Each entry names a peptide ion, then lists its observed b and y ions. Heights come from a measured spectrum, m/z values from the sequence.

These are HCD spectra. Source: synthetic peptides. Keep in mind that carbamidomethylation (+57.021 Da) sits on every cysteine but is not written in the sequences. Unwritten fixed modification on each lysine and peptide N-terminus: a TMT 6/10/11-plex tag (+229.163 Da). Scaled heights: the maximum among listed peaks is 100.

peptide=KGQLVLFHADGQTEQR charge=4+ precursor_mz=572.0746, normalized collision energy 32
175.119:6 (y1)
303.178:16 (y2)
386.758:4 (b3^2+)
432.220:3 (y3)
443.300:11 (b4^2+)
461.296:26 (b8^3+)
484.975:10 (b9^3+)
492.834:32 (b5^2+)
521.239:15 (y9^2+)
523.317:34 (b10^3+)
533.268:10 (y4)
542.324:8 (b11^3+)
549.376:80 (b6^2+)
585.010:9 (b12^3+)
594.773:2 (y10^2+)
618.693:2 (b13^3+)
622.910:100 (b7^2+)
661.326:5 (y5)
661.707:6 (b14^3+)
691.440:5 (b8^2+)
704.393:2 (b15^3+)
718.348:28 (y6)
784.472:1 (b10^2+)
812.982:1 (b11^2+)
833.375:39 (y7)
904.412:39 (y8)
1041.471:5 (y9)
1097.745:2 (b6)
1188.539:1 (y10)

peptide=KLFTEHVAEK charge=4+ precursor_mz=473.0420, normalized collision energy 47
294.218:34 (b1^2+)
350.760:62 (b2^2+)
376.276:80 (y1)
405.581:3 (b6^3+)
424.294:100 (b3^2+)
474.818:70 (b4^2+)
505.318:42 (y2)
539.339:77 (b5^2+)
576.355:83 (y3)
587.428:18 (b1)
675.424:13 (y4)
700.512:6 (b2)
847.581:8 (b3)
948.628:5 (b4)
1077.671:5 (b5)

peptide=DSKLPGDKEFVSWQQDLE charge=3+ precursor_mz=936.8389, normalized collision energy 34
148.060:37 (y1)
261.145:32 (y2)
345.197:68 (b1)
376.171:4 (y3)
395.247:28 (b3^2+)
432.229:8 (b2)
451.789:55 (b4^2+)
500.316:5 (b5^2+)
504.230:8 (y4)
528.826:8 (b6^2+)
586.340:100 (b7^2+)
764.969:14 (b8^2+)
789.487:24 (b3)
818.368:1 (y6)
829.490:41 (b9^2+)
902.571:33 (b4)
903.024:53 (b10^2+)
952.558:41 (b11^2+)
996.074:45 (b12^2+)
1089.114:20 (b13^2+)
1153.143:22 (b14^2+)
1171.672:24 (b7)
1217.173:3 (b15^2+)
1274.686:14 (b16^2+)
1637.837:3 (y11)